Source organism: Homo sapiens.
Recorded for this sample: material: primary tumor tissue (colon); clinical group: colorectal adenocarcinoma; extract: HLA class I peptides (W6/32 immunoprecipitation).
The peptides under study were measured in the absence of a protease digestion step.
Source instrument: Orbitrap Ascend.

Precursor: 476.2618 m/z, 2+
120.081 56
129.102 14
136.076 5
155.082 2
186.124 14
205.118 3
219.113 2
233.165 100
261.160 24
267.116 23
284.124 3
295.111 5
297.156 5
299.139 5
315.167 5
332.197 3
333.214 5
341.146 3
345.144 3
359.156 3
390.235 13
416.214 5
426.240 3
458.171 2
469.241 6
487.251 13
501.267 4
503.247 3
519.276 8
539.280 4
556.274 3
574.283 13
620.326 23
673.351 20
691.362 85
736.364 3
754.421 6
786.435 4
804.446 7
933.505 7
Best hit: FLATEGKSV - 99%
Modifications: none
Calculated monoisotopic mass: 950.5073 Da
Bonds covered: 7 of 8
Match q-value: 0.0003
Protein match: V-set and immunoglobulin domain-containing protein 4 (VSIG4, Q9Y279)
Species: Homo sapiens
Precursor neutral mass: 950.509 Da
Peak identities: a2 at 233.165, y7 at 691.362, Imm-F at 120.081, b2 at 261.160, y6 at 620.326, y7-H2O at 673.351, GK internal at 186.124, y4 at 390.235, y5 at 519.276, y8 at 804.446, TEGK internal at 416.214, y3 at 333.214, EGK-H2O internal at 297.156, EGK internal at 315.167, y5-H2O at 501.267, y8-H2O at 786.435, b3 at 332.197, y2 at 205.118, ATEG internal at 359.156